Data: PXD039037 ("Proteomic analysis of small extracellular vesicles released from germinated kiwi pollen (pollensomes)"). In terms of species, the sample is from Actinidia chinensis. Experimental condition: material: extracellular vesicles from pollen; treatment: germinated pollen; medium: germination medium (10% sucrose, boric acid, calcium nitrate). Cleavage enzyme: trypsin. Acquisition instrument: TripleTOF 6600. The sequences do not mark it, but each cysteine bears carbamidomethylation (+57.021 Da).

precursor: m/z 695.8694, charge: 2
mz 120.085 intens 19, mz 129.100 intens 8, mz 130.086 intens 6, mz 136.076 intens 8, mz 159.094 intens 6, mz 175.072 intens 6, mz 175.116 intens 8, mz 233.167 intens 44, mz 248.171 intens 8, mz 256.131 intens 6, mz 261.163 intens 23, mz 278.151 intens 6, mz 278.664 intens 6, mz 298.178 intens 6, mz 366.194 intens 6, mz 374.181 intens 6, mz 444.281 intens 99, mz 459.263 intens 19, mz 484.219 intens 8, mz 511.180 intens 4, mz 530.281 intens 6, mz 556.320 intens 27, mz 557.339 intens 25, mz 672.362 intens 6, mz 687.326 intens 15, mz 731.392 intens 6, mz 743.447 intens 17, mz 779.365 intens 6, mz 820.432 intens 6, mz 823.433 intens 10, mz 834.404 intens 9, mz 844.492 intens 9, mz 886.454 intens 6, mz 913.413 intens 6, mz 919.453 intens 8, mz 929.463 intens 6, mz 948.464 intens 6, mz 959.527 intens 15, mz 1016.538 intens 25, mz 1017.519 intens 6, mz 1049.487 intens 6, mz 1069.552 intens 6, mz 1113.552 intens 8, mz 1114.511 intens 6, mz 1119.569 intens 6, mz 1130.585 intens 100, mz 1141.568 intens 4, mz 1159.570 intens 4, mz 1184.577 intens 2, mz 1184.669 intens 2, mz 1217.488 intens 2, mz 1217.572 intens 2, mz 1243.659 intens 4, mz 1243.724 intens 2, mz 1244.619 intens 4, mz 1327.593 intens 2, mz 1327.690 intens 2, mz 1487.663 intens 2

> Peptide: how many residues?
Its length is 12 residues.

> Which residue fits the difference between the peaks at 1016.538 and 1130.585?
Measured gap 114.047 versus residue mass 114.043: a match to asparagine (N).

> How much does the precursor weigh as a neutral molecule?
Multiplying (m/z − 1.00728) by 2 gives a neutral mass of 1389.724 Da.

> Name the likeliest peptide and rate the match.
FINGDTWIPVTK (0.99)

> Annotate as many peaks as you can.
[(130.086, "y1-NH3"), (159.094, "Imm-W"), (233.167, "a2"), (261.163, "b2"), (298.178, "internal PVT"), (444.281, "y4"), (743.447, "y6"), (844.492, "y7"), (929.463, "b8-H2O"), (959.527, "y8"), (1016.538, "y9"), (1113.552, "y10-NH3"), (1130.585, "y10"), (1243.659, "y11"), (1244.619, "b11")]

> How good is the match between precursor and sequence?
The m/z should be 695.8719 in theory, so the error is -3.6 ppm.